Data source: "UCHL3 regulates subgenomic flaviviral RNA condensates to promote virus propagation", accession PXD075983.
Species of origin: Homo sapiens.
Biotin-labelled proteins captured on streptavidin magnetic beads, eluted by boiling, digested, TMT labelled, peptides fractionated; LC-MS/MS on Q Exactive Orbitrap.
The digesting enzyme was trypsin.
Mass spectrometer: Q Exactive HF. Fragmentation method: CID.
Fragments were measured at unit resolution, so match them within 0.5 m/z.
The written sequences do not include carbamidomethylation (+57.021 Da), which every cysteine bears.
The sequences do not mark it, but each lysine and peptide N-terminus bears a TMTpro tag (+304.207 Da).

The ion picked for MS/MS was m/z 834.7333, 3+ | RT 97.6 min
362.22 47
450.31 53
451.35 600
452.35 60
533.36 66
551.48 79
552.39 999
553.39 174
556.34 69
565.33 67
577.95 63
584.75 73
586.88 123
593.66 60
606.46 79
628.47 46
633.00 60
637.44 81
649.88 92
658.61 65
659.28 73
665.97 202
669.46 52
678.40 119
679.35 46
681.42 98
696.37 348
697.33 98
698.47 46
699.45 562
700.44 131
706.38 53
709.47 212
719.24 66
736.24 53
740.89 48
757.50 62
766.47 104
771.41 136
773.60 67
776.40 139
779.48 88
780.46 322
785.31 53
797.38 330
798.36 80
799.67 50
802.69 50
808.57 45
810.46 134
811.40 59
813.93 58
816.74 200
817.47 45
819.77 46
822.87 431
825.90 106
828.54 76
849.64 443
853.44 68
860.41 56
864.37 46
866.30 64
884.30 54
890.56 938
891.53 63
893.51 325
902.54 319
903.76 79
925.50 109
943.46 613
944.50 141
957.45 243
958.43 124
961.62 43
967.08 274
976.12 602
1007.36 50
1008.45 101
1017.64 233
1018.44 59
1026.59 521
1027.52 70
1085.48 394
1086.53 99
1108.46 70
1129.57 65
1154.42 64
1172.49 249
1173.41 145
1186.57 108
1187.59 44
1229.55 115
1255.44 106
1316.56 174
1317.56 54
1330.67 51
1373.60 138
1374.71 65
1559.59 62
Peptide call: GGGGYTCQSGSGWDEFTK [confident, 99%]
Elemental formula: C96[13C]14H162N24[15N]4O36S
Calculated mass: 2501.1778 Da
Mass error: +0.1 ppm
Matched intensity: 69%
Bond coverage: 15 of 17
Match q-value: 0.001
Protein match: Desmoplakin (DSP, P15924)
Residues: 168-185
Species: Homo sapiens
Measured neutral mass: 2501.178 Da
Identified fragments: y1+ = 451.35, y2+ = 552.39, y3+ = 699.45, y4+ = 828.54, y5+ = 943.46, y6+ = 1129.57, y6++ = 565.33, y7+ = 1186.57, y8++ = 637.44, y9+ = 1330.67, y9++ = 665.97, y10++ = 709.47, y11++ = 773.60, y12++ = 853.44, b1+ = 362.22, b4+ = 533.36, b5+ = 696.37, b6+ = 797.38, b7+ = 957.45, b8+ = 1085.48, b9+ = 1172.49, b9++ = 586.88, b10+ = 1229.55, b11+ = 1316.56, b12+ = 1373.60, b13+ = 1559.59, b13++ = 780.46, b15++ = 902.54, b16++ = 976.12, b17++ = 1026.59, y3-H2O+ = 681.42, y4-H2O+ = 810.46, y5-H2O+ = 925.50, b6-H2O+ = 779.48, b11-H2O++ = 649.88, b13-H2O++ = 771.41, b15-H2O++ = 893.51, b16-H2O++ = 967.08, b17-H2O++ = 1017.64, b12-H2O++ or b5-H2O+ = 678.40, y1+ 13C = 452.35, y2+ 13C = 553.39, b5+ 13C = 697.33, y3+ 13C = 700.44, b6+ 13C = 798.36, y5+ 13C = 944.50, b7+ 13C = 958.43, b8+ 13C = 1086.53, b9+ 13C = 1173.41, y7+ 13C = 1187.59, b11+ 13C = 1317.56, b12+ 13C = 1374.71